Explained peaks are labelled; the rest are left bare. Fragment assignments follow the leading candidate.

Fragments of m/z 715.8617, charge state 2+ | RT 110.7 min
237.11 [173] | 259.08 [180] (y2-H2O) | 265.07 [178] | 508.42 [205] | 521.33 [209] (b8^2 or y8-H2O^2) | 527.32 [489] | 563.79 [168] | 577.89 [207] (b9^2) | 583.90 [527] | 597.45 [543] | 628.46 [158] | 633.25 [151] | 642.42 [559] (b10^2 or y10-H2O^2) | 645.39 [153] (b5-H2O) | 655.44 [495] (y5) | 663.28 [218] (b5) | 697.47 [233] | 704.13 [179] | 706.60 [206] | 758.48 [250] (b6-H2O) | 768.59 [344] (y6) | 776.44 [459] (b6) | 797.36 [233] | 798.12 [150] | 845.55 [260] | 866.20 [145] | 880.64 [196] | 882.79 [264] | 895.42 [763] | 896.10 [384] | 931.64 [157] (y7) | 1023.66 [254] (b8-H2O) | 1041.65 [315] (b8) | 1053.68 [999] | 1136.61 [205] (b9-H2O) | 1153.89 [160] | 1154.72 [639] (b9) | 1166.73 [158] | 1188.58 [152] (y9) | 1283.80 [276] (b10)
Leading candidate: EIEQYIK[Label:13C(6)15N(2)]ELEE
Confidence in the match: confident, 99%
PTMs: a heavy SILAC label on K7 | Protein match: Uncharacterized protein (NWMN_0229, A0A0H3K5X4) | Neutral mass: 1429.709 Da | Order not shown by the fragments: E1-I2, E3-Q4, K7-E8

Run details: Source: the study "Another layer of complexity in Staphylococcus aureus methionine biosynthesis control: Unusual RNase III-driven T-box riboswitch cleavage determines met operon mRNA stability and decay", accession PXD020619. In terms of species, the sample is from Staphylococcus aureus subsp. aureus str. Newman. For digestion, trypsin was used. The spectra were recorded with CID fragmentation. MS2 resolution: low (0.5 m/z tolerance).